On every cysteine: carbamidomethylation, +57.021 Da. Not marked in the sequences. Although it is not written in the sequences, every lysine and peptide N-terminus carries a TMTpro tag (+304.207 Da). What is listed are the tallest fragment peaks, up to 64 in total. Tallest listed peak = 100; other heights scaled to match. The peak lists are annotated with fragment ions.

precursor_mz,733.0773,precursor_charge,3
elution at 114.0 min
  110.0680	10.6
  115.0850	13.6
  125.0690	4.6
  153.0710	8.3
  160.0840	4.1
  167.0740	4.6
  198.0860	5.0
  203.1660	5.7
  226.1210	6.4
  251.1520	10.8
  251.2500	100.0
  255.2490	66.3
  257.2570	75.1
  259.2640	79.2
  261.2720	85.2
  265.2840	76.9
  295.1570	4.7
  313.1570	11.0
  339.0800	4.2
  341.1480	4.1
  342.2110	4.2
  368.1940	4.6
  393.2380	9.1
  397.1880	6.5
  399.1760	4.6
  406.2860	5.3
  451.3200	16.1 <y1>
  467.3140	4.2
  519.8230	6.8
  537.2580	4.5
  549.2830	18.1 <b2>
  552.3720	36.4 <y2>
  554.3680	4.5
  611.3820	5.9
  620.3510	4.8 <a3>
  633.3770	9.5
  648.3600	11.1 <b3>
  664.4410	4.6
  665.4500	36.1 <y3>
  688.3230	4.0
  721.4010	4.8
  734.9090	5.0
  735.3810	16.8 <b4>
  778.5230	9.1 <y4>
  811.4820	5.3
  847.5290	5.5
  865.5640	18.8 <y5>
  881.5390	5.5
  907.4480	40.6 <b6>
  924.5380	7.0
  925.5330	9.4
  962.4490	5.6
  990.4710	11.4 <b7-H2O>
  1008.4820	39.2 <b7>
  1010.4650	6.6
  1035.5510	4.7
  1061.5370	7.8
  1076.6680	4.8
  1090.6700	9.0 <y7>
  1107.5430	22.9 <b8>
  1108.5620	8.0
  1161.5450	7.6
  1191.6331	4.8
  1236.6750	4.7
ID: EDVSGDTVPQSILTK (prob. 99%)
Chemical formula: C83[13C]14H163N19[15N]4O33; Theoretical neutral mass: 2196.2135 Da; Mass error: -1.5 ppm; Explained intensity: 28%; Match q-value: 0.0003; Observed mass: 2196.210 Da; Peptide ends: one end was not made by the enzyme; Order not fixed by the main ion series: E1-D2, G5-D6, P9-Q10

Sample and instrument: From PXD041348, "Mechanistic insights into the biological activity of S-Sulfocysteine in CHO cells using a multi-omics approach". The sample originates from Cricetulus griseus. Recorded for this sample: run type: fraction series; strain: CHO-K1 GS; material: cells; extract: tryptic peptides, high pH reversed-phase fraction; fraction: fraction 2. Proteins were cut into peptides with trypsin. The measurements were made on timsTOF Pro.